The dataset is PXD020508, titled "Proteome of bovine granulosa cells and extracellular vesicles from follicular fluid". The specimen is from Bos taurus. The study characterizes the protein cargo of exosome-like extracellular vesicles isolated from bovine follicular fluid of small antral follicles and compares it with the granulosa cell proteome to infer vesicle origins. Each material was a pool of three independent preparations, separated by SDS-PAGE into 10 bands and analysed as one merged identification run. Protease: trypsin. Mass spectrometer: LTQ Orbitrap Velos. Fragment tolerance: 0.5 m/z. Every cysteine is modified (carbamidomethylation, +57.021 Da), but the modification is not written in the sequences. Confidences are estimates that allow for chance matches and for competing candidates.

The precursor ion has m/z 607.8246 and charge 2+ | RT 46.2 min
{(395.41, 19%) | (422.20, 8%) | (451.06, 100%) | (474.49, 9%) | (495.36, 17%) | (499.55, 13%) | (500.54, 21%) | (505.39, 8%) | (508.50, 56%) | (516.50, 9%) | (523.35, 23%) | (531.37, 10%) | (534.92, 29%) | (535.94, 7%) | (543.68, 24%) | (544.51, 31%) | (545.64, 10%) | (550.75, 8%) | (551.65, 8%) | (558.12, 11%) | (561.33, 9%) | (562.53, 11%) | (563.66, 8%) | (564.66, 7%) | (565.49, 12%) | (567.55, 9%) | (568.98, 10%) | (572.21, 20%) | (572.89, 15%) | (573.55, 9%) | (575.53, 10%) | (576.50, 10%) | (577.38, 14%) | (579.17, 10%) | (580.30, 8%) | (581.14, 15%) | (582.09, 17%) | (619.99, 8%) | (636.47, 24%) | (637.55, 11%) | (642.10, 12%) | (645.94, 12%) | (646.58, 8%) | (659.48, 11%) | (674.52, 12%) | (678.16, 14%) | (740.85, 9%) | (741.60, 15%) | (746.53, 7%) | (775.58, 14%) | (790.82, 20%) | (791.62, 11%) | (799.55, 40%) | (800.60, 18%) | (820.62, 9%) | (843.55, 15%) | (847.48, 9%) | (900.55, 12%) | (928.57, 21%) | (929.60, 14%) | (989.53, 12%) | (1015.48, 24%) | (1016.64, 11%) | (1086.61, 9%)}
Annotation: 395.41 [y3], 523.35 [y4], 636.47 [y5], 799.55 [y6], 928.57 [y7], 500.54 [y8++], 1086.61 [y9], 505.39 [y4-H2O], 561.33 [b6-H2O], 637.55 [y5 isotope], 800.60 [y6 isotope], 929.60 [y7 isotope]
Best hit: AGSAEYLKTFK, probability 0.99
Formula: C56H87N13O17 | Theoretical neutral mass: 1213.6343 Da | Precursor mass error: +0.3 ppm | Intensity explained: 22% | Backbone bonds with an ion: 7 of 10 | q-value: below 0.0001 | Organism: Bos taurus | Neutral mass: 1213.635 Da | Stretches of unproven order: A1-G2, T9-K11